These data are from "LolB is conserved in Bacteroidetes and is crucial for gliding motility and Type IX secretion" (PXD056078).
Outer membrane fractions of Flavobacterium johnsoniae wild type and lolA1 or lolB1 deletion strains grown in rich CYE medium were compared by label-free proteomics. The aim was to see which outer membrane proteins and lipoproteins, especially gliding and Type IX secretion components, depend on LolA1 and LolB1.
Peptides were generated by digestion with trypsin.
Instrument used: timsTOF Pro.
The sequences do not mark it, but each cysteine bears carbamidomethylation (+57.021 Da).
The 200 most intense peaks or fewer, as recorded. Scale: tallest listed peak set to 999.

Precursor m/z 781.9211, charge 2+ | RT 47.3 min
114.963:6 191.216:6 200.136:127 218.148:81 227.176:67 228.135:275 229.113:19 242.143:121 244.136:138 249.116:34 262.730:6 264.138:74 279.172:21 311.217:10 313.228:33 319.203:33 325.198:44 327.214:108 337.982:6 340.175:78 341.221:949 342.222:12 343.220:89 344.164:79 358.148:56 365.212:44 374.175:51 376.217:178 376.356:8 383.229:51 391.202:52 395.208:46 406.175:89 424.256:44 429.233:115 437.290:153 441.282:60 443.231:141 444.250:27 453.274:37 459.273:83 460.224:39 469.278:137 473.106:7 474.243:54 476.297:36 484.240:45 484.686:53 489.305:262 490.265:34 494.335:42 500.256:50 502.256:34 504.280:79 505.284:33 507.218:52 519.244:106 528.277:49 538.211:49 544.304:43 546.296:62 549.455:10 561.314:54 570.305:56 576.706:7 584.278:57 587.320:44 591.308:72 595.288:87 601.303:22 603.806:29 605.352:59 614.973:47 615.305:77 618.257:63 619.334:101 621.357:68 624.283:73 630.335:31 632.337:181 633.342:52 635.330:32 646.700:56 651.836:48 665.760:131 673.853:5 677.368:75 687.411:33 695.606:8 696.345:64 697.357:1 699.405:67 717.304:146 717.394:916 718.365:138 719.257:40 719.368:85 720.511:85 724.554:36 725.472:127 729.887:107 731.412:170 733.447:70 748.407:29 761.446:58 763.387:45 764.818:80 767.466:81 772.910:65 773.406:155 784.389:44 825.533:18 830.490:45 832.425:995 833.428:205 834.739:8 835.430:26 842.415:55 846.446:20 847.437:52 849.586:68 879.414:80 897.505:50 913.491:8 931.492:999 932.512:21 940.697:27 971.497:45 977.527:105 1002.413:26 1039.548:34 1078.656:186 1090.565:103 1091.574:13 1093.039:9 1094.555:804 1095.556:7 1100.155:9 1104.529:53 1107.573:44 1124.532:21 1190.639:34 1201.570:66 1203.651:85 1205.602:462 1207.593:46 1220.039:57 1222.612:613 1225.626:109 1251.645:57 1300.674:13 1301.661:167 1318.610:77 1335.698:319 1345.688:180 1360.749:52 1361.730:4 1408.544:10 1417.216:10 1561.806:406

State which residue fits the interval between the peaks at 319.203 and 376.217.
That is a gap of 57.014, so it matches glycine (G) (residue mass 57.021).

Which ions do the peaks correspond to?
218.148 y2, 319.203 y3, 376.217 y4, 489.305 y5, 717.394 y7, 832.425 y8, 931.492 y9, 1094.555 y10, 1222.612 y11, 1335.698 y12, 228.135 b2, 341.221 b3, 469.278 b4, 632.337 b5, 731.412 b6, 846.446 b7, 1345.688 b12, 913.491 y9-H2O, 1205.602 y11-NH3, 615.305 b5-NH3, 200.136 a2, 313.228 a3, 441.282 a4, 772.910 precursor-H2O^2, 773.406 precursor-NH3^2, 227.176 int(LI), 500.256 int(PMIGT), 504.280 int(IQYV), 342.222 b3+i, 505.284 int(IQYV)+i, 633.342 b5+i, 833.428 y8+i, 1095.556 y10+i

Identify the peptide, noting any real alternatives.
NLIQYVDPMIGTAK
P(correct): 0.99
Other contenders: nothing close

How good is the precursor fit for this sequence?
By calculation the m/z is 781.9160, which means an error of +6.5 ppm.